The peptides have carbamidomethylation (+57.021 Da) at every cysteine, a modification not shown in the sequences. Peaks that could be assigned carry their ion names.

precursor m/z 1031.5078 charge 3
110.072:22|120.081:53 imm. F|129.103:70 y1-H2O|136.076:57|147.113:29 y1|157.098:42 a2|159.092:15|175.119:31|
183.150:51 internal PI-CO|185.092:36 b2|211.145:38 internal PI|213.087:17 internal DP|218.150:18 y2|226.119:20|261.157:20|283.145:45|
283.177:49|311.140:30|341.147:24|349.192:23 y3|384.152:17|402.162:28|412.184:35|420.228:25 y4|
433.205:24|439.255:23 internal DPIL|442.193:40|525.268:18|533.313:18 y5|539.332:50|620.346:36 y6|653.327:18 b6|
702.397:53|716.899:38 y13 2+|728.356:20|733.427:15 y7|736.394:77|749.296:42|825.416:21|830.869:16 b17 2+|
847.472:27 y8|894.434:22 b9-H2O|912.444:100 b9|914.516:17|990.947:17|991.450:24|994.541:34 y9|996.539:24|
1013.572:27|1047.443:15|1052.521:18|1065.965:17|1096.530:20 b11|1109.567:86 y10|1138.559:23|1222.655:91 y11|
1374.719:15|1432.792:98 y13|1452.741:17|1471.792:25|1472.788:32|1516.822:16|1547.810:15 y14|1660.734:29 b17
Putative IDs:
1. SPPKQDSTAPSSTSSSDPILDFNISLAMAK, 99%
Molecular formula: C132H214N34O49S | Calculated monoisotopic mass: 3091.5020 Da | Protein match: Na(+)/H(+) exchange regulatory cofactor NHE-RF1 (NHERF1, O14745) | Residues the ladder does not order: S1-P2, P3-D6, S7-A9, P10-S11, S12-S16, P18-I19

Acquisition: The sample under study is from Homo sapiens. Experimental condition: material: bladder tissue; method: LC-MS/MS, Q Exactive HF. The fragments were produced by HCD.